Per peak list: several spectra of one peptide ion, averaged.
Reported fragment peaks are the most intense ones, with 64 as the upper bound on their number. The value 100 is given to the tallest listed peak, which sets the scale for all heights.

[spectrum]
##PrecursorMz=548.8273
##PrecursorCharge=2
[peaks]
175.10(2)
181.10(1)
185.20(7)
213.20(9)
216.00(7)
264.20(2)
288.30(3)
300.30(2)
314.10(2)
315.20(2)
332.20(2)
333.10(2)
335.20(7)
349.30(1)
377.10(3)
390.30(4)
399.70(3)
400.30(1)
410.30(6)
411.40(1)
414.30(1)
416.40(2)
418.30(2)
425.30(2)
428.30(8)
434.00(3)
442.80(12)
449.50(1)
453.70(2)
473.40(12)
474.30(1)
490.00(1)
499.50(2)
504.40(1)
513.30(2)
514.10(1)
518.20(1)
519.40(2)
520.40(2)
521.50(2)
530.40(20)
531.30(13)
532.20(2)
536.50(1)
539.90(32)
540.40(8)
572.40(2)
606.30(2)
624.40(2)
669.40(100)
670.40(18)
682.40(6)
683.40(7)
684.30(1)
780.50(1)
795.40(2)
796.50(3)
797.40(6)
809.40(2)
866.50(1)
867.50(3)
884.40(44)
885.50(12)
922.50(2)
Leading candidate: VISQPVGQIR
Match probability: 0.99
Next best: none
PTMs: none; Molecular formula: C48H85N15O14; Bonds covered: 8 of 9; Protein: Ribosome maturation protein sdo1 (sdo1, O14179); Species: Schizosaccharomyces pombe; Stretches of unproven order: G7-Q8
Ions assigned:
  288.30 y2
  473.40 y4
  572.40 y5
  669.40 y6
  335.20 y6(2+)
  797.40 y7
  884.40 y8
  442.80 y8(2+)
  499.50 y9(2+)
  213.20 b2
  300.30 b3
  428.30 b4
  624.40 b6
  922.50 b9
  867.50 y8-NH3
  410.30 b4-H2O
  185.20 a2
  539.90 precursor-H2O(2+)
  411.40 b4-H2O isotope
  474.30 y4 isotope
  670.40 y6 isotope
  885.50 y8 isotope

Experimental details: Sampled organism(s): Schizosaccharomyces pombe. Peptide fragmentation: CID. The fragment scans are low resolution (about ±0.5 m/z).